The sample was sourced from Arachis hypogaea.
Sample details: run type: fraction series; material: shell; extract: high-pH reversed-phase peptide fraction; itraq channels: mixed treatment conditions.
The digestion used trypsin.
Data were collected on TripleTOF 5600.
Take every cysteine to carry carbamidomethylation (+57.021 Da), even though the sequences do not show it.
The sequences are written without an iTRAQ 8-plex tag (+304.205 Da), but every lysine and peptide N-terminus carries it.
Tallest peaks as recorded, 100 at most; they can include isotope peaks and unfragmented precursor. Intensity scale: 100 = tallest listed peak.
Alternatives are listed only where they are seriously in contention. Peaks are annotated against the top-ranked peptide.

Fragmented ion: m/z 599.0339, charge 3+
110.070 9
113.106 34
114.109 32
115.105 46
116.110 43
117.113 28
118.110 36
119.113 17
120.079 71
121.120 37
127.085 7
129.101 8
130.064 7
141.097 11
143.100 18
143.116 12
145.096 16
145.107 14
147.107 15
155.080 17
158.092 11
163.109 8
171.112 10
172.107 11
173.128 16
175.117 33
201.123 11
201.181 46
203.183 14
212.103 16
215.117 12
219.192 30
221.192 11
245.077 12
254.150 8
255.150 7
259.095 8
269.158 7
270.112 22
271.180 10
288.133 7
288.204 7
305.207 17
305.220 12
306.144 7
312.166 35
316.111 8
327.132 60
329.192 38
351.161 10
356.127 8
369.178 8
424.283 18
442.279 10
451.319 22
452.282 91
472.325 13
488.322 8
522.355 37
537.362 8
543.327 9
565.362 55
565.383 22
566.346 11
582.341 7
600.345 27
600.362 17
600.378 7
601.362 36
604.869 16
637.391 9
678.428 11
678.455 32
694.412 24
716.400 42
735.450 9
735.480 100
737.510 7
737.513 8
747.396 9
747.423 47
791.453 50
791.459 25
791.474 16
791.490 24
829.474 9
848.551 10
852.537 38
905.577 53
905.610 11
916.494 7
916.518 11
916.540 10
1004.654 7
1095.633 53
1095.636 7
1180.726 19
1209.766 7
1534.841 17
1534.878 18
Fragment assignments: 451.32 -> y1 +K; 522.36 -> y2 +A; 637.39 -> y3 +D; 694.41 -> y4 +G; 791.45 -> y5 +P; 452.28 -> b1 +F; 565.36 -> b2 +L; 678.46 -> b3 +L; 735.48 -> b4 +G; 848.55 -> b5 +I; 905.58 -> b6 +G; 1004.65 -> b7 +V; 424.28 -> a1; 537.36 -> a2; 254.15 -> internal GVP; 369.18 -> internal VPGD; 113.11 -> tag reporter; 114.11 -> tag reporter; 115.11 -> tag reporter; 116.11 -> tag reporter; 117.11 -> tag reporter; 118.11 -> tag reporter; 119.11 -> tag reporter; 121.12 -> tag reporter
Proposed sequence: FLLGIGVPGDAK
Estimated probability: 99%
Mods: only the fixed ones
Formula: C70[13C]14H139N19[15N]2O21
Calculated mass: 1794.0865 Da
Cleavages seen: 11 of 11
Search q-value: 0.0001
Observed mass: 1794.080 Da
Order not shown by the fragments: none